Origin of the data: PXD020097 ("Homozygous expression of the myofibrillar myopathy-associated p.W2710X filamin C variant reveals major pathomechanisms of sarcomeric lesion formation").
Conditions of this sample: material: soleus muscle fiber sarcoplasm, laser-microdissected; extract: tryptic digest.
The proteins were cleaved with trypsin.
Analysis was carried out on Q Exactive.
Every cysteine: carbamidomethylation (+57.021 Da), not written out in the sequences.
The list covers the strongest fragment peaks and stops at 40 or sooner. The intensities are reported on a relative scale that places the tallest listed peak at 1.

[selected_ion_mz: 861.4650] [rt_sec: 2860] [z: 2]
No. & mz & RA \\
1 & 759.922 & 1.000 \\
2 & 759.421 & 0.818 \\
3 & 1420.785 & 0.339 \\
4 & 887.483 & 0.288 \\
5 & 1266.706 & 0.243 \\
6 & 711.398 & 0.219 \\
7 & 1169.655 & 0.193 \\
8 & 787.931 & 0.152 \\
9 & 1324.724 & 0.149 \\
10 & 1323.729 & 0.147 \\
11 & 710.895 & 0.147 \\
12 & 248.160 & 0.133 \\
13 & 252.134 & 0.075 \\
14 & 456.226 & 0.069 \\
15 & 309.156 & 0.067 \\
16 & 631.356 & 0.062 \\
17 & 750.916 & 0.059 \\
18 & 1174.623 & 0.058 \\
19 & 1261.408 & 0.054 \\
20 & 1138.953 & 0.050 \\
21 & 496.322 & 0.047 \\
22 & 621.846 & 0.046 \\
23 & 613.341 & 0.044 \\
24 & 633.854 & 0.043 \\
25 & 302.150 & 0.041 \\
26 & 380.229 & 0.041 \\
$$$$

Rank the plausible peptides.
FGPPGPPGKPEISNVTK
Chance of being right: 99%

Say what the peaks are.
248.16 (y2); 887.48 (y8); 1169.66 (y11); 1266.71 (y12); 633.85 (y12^2); 1323.73 (y13); 1420.79 (y14); 710.90 (y14^2); 759.42 (y15^2); 787.93 (y16^2); 302.15 (b3); 456.23 (b5); 1174.62 (b12); 252.13 (internal-GPP); 309.16 (internal-GPPG); 380.23 (internal-PPGK); 711.40 (y14^2+i); 759.92 (y15^2+i); 1324.72 (y13+i)

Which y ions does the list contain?
y2, y8, y11, y12, y13, y14, y15 and y16.